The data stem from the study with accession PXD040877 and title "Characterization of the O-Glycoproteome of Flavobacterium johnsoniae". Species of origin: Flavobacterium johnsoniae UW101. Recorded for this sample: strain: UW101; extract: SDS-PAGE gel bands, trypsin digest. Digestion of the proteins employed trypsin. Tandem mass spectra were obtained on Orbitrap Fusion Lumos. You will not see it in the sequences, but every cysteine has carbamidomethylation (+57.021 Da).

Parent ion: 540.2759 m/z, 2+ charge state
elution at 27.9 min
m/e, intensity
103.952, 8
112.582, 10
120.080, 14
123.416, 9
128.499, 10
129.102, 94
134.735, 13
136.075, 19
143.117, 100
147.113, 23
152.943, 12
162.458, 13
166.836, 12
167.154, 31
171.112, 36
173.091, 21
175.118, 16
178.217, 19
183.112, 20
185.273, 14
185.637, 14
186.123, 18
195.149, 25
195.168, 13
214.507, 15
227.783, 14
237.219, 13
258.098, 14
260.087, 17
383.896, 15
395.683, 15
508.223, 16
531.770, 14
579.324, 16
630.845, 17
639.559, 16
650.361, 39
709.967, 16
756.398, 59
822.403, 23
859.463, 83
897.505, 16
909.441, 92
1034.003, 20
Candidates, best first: {"GISGDAYIQR": 0.99}
Mass error: -3.2 ppm
Backbone bonds with an ion: 5 of 9
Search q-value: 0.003
From protein: Hypothetical lipoprotein (Fjoh_4103, A5FCF2)
Residues: 259-268
Organism: Flavobacterium johnsoniae
Measured neutral mass: 1078.537 Da
Ions assigned:
  175.118 y1
  579.324 y4
  650.361 y5
  822.403 y7
  909.441 y8
  171.112 b2
  143.117 a2
  260.087 internal-SGD
  136.075 immonium Y